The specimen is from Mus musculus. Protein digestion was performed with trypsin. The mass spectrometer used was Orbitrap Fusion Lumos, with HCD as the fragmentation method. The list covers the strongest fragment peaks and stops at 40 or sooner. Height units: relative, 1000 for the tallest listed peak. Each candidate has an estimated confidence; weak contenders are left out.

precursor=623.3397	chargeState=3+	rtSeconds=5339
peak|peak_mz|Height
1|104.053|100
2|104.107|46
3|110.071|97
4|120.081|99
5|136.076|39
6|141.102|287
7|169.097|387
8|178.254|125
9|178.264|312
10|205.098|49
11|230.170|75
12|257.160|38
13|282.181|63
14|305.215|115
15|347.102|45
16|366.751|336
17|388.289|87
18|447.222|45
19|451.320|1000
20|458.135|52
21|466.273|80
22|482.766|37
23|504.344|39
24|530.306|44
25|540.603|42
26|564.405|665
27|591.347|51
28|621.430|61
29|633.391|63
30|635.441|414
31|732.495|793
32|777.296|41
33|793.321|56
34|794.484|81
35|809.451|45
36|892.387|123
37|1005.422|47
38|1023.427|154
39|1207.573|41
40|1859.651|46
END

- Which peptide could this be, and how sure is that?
  1. FGLEGC[Carbamidomethyl]EVMIPALK[TMTpro] | 99%

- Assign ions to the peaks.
  451.320 (y1) | 732.495 (y4) | 564.405 (y2) | 635.441 (y3) | 169.097 (int. PA) | 366.751 (y4²⁺) | 141.102 (int. PA-CO) | 1023.427 (b9) | 892.387 (b8) | 305.215 (whole tag) | 104.053 (immonium M) | 120.081 (immonium F) | 282.181 (int. IPA) | 793.321 (b7) | 205.098 (b2) | 1005.422 (b9-H2O) | 347.102 (int. EGC[Carbamidomethyl]) | 447.222 (b4)

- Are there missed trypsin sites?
  Missed sites: 0.

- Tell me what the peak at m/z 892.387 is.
  m/z 892.387 = b8; the first 8 residues (FGLEGCEV), charge 1+.